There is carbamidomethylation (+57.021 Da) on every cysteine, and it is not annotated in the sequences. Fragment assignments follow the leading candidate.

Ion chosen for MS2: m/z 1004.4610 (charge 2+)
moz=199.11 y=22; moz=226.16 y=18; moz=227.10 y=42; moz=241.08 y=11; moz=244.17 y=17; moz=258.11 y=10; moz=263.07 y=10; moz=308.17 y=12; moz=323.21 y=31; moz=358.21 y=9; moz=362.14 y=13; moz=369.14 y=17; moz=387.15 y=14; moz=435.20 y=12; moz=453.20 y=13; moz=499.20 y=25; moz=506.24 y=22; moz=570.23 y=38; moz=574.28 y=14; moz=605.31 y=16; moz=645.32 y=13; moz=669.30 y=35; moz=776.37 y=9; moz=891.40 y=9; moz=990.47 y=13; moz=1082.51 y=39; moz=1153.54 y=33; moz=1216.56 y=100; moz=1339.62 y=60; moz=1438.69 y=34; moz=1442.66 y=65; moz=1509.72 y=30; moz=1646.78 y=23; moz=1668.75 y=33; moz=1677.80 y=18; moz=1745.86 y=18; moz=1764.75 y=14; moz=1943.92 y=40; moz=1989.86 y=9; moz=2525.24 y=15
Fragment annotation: 244.17 y2 +PK, 358.21 y3 +N, 574.28 y5 +SE, 645.32 y6 +A, 1082.51 y10, 1153.54 y11 +A, 1339.62 y12 +W, 1438.69 y13 +V, 1509.72 y14 +A, 1646.78 y15 +H, 1745.86 y16 +V, 263.07 b2 +M[Oxidation]D, 362.14 b3 +V, 499.20 b4 +H, 570.23 b5 +A, 669.30 b6 +V, 1764.75 b16, 226.16 y2-H2O, 435.20 b4-CH4SO, 506.24 b5-CH4SO, 605.31 b6-CH4SO, 308.17 VHA internal
Top candidate: M[Oxidation]DVHAVWAGWGHASENPK
Confidence: almost certain, 99%
Modified residues: oxidation on M1; Chemical formula: C89H126N26O26S; Precursor mass error: +0.9 ppm; Cleavages seen: 11 of 17; From protein: Biotin carboxylase (SMACR_09567, A0A8S8ZG96); Location: 134-151; Precursor neutral mass: 2006.907 Da; Stretches of unproven order: M1-D2, G9-H12, S14-E15, P17-K18

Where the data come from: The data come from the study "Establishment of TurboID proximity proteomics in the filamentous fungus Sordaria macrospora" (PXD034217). The sample under study is from Sordaria macrospora. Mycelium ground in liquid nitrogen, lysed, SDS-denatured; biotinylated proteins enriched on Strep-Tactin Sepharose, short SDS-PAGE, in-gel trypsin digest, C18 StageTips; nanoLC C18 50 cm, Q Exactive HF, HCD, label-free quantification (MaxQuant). The digesting enzyme was trypsin. Spectra from Q Exactive HF. Fragment peaks have been charge-reduced to 1+ wherever their charge could be determined.